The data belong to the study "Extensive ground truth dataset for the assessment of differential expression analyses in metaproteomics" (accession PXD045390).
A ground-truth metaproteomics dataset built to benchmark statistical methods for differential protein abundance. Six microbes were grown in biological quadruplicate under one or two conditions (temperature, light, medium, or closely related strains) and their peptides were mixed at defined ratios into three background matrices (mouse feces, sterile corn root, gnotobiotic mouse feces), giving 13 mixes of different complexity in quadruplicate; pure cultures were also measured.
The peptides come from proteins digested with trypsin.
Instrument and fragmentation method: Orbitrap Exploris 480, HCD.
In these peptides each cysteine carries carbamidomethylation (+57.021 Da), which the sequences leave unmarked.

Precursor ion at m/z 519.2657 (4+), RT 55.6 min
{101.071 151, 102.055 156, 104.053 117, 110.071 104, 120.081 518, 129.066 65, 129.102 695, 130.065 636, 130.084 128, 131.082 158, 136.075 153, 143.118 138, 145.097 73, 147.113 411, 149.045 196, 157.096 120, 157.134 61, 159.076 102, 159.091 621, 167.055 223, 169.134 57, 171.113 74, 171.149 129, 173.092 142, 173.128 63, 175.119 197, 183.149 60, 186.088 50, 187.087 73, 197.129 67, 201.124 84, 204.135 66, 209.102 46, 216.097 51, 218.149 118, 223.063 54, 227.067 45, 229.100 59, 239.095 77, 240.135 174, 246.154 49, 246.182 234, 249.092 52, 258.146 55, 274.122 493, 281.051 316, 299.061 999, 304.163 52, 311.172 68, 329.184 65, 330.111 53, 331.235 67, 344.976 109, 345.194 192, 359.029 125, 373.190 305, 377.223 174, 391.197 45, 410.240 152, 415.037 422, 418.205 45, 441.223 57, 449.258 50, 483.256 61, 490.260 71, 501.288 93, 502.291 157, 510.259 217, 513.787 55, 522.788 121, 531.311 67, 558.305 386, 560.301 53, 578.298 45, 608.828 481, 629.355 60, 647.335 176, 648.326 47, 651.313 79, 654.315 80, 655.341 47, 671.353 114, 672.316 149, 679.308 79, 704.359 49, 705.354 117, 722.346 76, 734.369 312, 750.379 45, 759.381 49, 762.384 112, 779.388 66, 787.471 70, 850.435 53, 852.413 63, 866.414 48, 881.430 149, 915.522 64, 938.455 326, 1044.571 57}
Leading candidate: EKAVEDWTAEQQKAELAK (99%)
Theoretical neutral mass: 2073.0378 Da | Bonds covered: 13 of 17 | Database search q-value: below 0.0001 | Measured neutral mass: 2073.034 Da | Residues whose order the peaks leave open: E1-K2, V4-E5, Q12-K13, A14-E15
What each peak is: y(1)-H2O at 129.102, immonium W at 159.091, y(11)²⁺ at 608.828, y(1) at 147.113, y(10)²⁺ at 558.305, b(2)-H2O at 240.135, a(1) at 102.055, b(4)-H2O at 410.240, immonium Q at 101.071, b(6) at 672.316, y(1)-NH3 at 130.084, y(9)²⁺ at 522.788, y(2) at 218.149, y(2)-NH3 at 201.124, b(6)-H2O at 654.315, y(7) at 787.471, b(3)-H2O at 311.172, y(3) at 331.235, y(5) at 531.311, b(3) at 329.184, y(8) at 915.522, y(9) at 1044.571, b(2) at 258.146, y(9)-H2O²⁺ at 513.787, y(8)-H2O²⁺ at 449.258, y(13)²⁺ at 759.381, y(13)-H2O²⁺ at 750.379